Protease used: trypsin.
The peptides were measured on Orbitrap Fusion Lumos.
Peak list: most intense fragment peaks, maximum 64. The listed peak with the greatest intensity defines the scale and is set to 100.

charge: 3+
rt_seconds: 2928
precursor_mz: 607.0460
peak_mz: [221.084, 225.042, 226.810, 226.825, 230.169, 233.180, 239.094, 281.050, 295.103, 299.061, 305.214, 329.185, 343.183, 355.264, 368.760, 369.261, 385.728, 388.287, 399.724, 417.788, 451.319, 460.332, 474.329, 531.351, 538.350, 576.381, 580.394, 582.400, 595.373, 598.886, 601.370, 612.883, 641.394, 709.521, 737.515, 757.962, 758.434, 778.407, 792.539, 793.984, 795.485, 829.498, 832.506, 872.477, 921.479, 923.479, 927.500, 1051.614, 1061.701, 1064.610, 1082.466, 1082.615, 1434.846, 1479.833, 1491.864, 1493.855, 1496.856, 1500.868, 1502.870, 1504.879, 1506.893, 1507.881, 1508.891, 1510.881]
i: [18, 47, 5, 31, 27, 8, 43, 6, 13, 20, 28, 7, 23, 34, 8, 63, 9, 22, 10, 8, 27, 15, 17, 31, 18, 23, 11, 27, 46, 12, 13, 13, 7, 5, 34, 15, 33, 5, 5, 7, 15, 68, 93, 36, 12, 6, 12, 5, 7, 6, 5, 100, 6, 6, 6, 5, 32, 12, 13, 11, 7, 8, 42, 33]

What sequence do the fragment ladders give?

The precursor sits at m/z 607.0460 with charge 3+, so the neutral mass is 1818.116 Da.

y-ion series, C-terminus onward, starting at 19.018 (water plus a proton):
y1 451.319: +432.301 = K(+304.21)
y2 538.350: +87.031 = S
y3 595.373: +57.023 = G
y4 758.434: +163.061 = Y
y5 872.477: +114.043 = N
y7 1082.615: +210.138 = a gap consistent with L/I + P
From the last y ion to the whole peptide (MH+): 736.51 = K(+304.21) with the terminal +304.21

b series, N-terminal residue first, counted from a proton (1.007):
b1 737.515: +736.508 = K(+304.21) with the terminal +304.21
b(n) 1061.701: +324.186 = residues left unassigned

Reading, N- to C-terminus: (+304.21)-K(+304.21)(210.138 Da)NYGSK(+304.21) (unresolved stretches are given as masses).

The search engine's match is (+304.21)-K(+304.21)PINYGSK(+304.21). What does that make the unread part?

210.138 = PI (calculated 210.137)
Whole peptide: calculated 1818.119 Da, measured 1818.116.

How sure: secure
Peaks accounted for: 305.214 = intact tag, 369.261 = b1++, 417.788 = b2++, 451.319 = y1, 474.329 = b3++, 531.351 = b4++, 538.350 = y2, 595.373 = y3, 601.370 = parent-NH3+++, 612.883 = b5++, 641.394 = b6++, 709.521 = a1, 737.515 = b1, 758.434 = y4, 872.477 = y5, 1061.701 = b4, 1064.610 = y7-H2O, 1082.615 = y7